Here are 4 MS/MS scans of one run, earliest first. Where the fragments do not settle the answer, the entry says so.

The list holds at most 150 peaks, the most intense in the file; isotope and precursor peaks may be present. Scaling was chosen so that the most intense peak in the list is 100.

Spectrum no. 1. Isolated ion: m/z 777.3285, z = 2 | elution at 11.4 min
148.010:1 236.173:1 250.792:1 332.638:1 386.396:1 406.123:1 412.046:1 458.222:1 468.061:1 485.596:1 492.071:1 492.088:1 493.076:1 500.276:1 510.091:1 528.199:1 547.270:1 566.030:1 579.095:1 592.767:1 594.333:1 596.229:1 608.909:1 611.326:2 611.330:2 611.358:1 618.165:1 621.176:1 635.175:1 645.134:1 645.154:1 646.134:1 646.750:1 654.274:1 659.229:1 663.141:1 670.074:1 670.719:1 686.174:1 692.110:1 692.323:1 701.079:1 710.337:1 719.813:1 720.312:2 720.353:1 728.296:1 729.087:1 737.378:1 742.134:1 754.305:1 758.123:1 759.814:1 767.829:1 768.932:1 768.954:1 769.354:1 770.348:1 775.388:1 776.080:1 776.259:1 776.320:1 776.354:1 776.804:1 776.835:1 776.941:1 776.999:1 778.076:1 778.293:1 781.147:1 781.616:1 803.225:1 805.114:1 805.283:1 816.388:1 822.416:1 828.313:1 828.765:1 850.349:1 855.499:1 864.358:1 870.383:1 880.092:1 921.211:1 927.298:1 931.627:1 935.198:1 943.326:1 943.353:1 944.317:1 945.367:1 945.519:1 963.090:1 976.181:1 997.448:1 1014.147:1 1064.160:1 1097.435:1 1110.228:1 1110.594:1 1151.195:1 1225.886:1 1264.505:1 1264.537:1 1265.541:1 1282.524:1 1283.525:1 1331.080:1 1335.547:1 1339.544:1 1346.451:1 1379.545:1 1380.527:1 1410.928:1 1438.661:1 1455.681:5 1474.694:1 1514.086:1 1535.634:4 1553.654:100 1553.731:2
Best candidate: DRGQY(+79.97)QDHAIDR, low, 60%; or anything else, low, 40%
Labelled peaks: prec = 1553.654, y5 = 611.326, b7 = 943.326, y11 2+ = 719.813, b6 = 828.313, b11 = 1379.545, b10 = 1264.505, y10 = 1282.524, y10 isotope = 1283.525, y8 = 1097.435

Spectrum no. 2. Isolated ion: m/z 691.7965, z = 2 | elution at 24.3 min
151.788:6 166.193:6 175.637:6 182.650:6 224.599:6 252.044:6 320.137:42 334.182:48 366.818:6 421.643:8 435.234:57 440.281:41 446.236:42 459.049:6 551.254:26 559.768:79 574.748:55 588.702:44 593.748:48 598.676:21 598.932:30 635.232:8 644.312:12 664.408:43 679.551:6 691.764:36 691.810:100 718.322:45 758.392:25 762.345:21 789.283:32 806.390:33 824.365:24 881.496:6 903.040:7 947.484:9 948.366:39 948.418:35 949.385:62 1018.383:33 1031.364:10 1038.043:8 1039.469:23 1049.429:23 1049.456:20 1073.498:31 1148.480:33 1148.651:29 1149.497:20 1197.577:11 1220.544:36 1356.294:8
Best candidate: YAVTDDY(+79.97)QLSK, high, 85%; or anything else, very low, 15%
Residues the ladder does not order: Y1-A2, Y7-K11
Labelled peaks: b4 = 435.234, y9 2+ = 574.748, b3 = 334.182, y5 = 718.322, y7 = 948.366, y9 = 1148.480, y8 = 1049.429

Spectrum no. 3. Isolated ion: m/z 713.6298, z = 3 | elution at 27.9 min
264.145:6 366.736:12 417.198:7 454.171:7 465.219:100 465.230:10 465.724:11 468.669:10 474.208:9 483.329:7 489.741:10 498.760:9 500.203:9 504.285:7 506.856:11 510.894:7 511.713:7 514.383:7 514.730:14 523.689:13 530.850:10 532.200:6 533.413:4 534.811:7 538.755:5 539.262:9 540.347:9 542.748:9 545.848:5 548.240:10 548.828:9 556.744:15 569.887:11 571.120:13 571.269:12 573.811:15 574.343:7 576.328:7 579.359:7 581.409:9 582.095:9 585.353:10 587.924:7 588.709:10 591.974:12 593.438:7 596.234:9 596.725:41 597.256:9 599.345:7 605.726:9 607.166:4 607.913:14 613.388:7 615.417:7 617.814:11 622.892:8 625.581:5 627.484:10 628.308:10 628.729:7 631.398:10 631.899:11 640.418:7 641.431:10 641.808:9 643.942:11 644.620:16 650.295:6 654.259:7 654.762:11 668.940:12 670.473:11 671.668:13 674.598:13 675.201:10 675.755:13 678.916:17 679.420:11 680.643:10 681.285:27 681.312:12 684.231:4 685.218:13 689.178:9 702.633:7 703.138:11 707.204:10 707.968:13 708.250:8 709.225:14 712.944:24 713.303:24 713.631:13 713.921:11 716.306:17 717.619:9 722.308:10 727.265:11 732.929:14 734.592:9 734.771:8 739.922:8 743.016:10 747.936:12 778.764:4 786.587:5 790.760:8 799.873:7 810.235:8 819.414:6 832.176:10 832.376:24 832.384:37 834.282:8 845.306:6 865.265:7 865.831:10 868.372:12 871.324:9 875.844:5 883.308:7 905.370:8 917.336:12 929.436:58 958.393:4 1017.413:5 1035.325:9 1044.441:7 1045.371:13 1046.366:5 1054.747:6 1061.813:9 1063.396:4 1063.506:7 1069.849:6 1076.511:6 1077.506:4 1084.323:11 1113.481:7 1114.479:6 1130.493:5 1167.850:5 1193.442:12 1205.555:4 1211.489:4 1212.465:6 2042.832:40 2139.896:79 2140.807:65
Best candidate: ERTS(+79.97)S(+79.97)LTQFPPSQSEER, very low, 25%; or ERT(+79.97)S(+79.97)SLTQFPPSQSEER, very low, 15%; or ERT(+79.97)SS(+79.97)LTQFPPSQSEER, very low, 10%; or anything else, low, 50%
Labelled peaks (best match): y8 2+ = 465.219, y8 = 929.436, b9-H2O 2+ = 596.725, y7 = 832.376, b9-H3PO4 2+ = 556.744, prec-NH3 3+ = 707.968, b8-H2O = 1045.371, b8-NH3 2+ = 523.689, prec 3+ = 713.631, b9-NH3 = 1193.442, y8 2+ isotope = 465.724, b10 2+ isotope = 654.762, b9 2+ = 605.726, b6 = 834.282, b10 2+ = 654.259, b8 2+ = 532.200, y9 = 1076.511, b8-H2O isotope = 1046.366, y9 2+ = 538.755, b8 = 1063.396, y9 isotope = 1077.506

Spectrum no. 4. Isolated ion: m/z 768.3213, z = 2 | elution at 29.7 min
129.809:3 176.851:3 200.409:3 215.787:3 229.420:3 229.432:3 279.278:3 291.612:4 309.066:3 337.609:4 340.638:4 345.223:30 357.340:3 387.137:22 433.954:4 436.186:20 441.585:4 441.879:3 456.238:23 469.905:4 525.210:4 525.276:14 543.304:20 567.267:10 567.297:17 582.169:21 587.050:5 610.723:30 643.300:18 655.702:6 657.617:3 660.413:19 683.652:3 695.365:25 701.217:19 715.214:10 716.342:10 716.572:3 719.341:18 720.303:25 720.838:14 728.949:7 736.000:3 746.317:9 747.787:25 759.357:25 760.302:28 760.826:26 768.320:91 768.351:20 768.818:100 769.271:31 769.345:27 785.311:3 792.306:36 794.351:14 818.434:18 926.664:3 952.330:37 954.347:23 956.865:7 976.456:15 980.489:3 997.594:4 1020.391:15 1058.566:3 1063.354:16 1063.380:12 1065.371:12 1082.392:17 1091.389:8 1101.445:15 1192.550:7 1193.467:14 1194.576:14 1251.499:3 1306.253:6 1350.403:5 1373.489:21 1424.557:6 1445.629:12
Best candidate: LDNLQC(+57.02)LY(+79.97)C(+57.02)EK, very high, 98%
Residues the ladder does not order: L1-N3, L7-Y8, C9-K11
Labelled peaks: prec 2+ isotope = 768.818, prec 2+ = 768.320, y6 = 952.330, y5 = 792.306, b4 = 456.238, y3 = 436.186, prec-H3PO4 2+ = 719.341, y7-NH3 = 1063.354, y8 = 1193.467, b5-NH3 = 567.267

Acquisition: Organism(s): Homo sapiens. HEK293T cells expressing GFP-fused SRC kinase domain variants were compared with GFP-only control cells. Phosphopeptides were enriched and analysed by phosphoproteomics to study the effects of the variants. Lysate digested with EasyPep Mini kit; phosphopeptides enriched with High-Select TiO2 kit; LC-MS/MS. The sample: strain: HEK293T; material: cell lysate; extract: TiO2 phosphopeptide enrichment. Protease for the digest: trypsin.